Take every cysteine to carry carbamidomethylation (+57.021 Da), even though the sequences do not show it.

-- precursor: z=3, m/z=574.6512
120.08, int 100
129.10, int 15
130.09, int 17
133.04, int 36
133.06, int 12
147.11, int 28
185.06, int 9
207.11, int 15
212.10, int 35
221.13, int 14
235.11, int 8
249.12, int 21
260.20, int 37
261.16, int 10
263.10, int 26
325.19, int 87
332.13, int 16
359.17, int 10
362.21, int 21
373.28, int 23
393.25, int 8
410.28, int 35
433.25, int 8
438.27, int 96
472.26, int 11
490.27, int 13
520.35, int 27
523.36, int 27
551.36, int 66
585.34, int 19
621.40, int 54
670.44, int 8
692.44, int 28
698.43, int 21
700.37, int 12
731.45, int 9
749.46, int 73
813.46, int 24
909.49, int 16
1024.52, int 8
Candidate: IPNLIFDCGATFLLK
Probability correct: 99%
PTMs: only the fixed ones
Molecular formula: C81H128N18O21S
Monoisotopic mass: 1720.9222 Da
Precursor mass error: +5.5 ppm
Explained intensity: 91%
Backbone bonds with an ion: 12 of 14
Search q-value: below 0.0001
Measured neutral mass: 1720.932 Da
Annotation: {"120.08": "imm(F)", "129.10": "y1-H2O", "130.09": "y1-NH3", "133.04": "imm(C(cam))", "147.11": "y1", "212.10": "PN internal", "221.13": "TF-CO internal", "235.11": "FD-CO internal", "249.12": "TF internal", "260.20": "y2", "261.16": "IF internal", "263.10": "FD internal", "325.19": "b3", "362.21": "TFL internal", "373.28": "y3", "410.28": "a4", "433.25": "ATFL internal", "438.27": "b4", "520.35": "y4", "523.36": "a5", "551.36": "b5", "585.34": "PNLIF internal", "621.40": "y5", "692.44": "y6", "698.43": "b6", "700.37": "PNLIFD internal", "731.45": "y7-H2O", "749.46": "y7", "813.46": "b7", "909.49": "y8", "1024.52": "y9"}

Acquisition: Organism(s): Arabidopsis thaliana. Experimental condition: strain: Col-0; genotype: wild type; material: seedlings (cotyledons); treatment: lincomycin; time: 6 days after sowing; extract: soluble protein fraction. Digestion protease: trypsin. Instrument = Q Exactive.